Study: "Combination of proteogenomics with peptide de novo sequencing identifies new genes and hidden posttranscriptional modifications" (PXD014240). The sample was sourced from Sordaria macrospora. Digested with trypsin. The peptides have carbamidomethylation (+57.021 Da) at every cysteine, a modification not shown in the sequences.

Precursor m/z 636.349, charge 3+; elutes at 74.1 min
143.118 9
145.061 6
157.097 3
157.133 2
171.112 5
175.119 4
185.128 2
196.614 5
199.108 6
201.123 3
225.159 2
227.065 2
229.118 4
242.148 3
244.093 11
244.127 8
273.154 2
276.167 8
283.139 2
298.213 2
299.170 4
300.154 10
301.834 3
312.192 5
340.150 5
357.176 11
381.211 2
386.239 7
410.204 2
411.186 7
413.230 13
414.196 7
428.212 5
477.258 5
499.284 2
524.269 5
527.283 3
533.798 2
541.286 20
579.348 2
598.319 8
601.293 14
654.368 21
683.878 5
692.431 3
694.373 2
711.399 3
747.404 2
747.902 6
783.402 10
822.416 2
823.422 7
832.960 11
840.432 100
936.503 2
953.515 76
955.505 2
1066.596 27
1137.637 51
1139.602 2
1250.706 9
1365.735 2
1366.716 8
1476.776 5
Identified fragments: internal GL-28 = 143.118 | b_2 = 145.061 | internal GV = 157.097 | internal IA-28 = 157.133 | internal GL = 171.112 | y_1 = 175.119 | internal IA = 185.128 | internal DI-28 = 201.123 | internal DI = 229.118 | internal LQ = 242.148 | internal QD = 244.093 | b_3 = 244.127 | y_2 = 276.167 | b_4-18 = 283.139 | internal IAI = 298.213 | internal GLQ = 299.170 | internal DIA = 300.154 | internal LQD = 357.176 | y_3 = 413.230 | internal GLQD = 414.196 | internal QDIA = 428.212 | y_8(2+) = 477.258 | y_9(2+) = 533.798 | y_4 = 541.286 | y_5 = 654.368 | y_13(2+) = 747.404 | y_6 = 783.402 | y_7-18 = 822.416 | b_9-18 = 823.422 | y_7 = 840.432 | b_10-18 = 936.503 | y_8 = 953.515 | y_9 = 1066.596 | y_10 = 1137.637 | y_11 = 1250.706 | y_12 = 1365.735 | y_13-17 = 1476.776
Assignment: SGVGLQDIAILGELQHTR (99%)
Modified residues: none; Chemical formula: C82H139N25O27; Share of listed intensity explained: 79%; Protein's organism: Sordaria macrospora